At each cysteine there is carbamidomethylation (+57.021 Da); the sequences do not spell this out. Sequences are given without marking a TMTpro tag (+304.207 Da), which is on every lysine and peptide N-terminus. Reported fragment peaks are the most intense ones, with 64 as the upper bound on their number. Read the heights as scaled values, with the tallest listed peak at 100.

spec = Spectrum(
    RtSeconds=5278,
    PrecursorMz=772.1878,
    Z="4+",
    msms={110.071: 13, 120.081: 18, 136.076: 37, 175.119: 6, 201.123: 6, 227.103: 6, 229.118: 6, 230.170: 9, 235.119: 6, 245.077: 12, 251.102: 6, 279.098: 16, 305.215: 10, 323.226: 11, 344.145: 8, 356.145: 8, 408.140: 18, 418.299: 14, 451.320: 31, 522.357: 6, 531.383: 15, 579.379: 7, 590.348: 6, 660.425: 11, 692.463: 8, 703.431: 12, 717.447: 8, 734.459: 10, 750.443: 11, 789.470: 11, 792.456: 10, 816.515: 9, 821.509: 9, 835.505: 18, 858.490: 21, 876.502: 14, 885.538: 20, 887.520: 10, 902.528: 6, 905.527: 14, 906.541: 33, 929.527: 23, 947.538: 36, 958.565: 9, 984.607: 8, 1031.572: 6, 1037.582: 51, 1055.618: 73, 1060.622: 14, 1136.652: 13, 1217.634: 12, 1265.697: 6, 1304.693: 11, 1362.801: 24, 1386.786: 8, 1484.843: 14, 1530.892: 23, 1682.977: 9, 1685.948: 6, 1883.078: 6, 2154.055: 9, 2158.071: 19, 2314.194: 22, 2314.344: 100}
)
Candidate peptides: {"LIEESAIDEVVVTNTIPHEIQK": "very strong"}
Modified residues: only the fixed ones
Error: +0.6 ppm
Share of listed intensity explained: 37%
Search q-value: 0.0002
Source protein: Phosphoribosyl pyrophosphate synthase-associated protein 2 (Prpsap2, O08618)
Protein's organism: Rattus norvegicus
Residues the ladder does not order: D8-E9, T13-I16
Annotation:
* 451.320 = y_1
* 579.379 = y_2
* 692.463 = y_3
* 821.509 = y_4
* 958.565 = y_5
* 1055.618 = y_6
* 1484.843 = y_10
* 792.456 = y_11^2
* 1682.977 = y_12
* 418.299 = b_1
* 531.383 = b_2
* 660.425 = b_3
* 789.470 = b_4
* 876.502 = b_5
* 947.538 = b_6
* 1060.622 = b_7
* 1304.693 = b_9
* 858.490 = b_5-18
* 929.527 = b_6-18
* 344.145 = internal DEV
* 110.071 = immonium H
* 305.215 = cleaved tag

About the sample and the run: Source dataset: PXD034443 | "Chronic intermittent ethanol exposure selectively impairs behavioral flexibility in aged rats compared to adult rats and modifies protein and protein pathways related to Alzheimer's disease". Taxonomy: Rattus norvegicus. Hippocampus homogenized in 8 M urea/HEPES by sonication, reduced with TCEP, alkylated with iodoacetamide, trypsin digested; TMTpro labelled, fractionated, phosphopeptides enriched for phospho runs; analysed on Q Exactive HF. Sample conditions: material: hippocampus; time: young adult (8 weeks old at start); tmt mix: ethanol gavage and water gavage rats; fraction: 21. The protease used was trypsin. Mass spectrometer used: Q Exactive HF.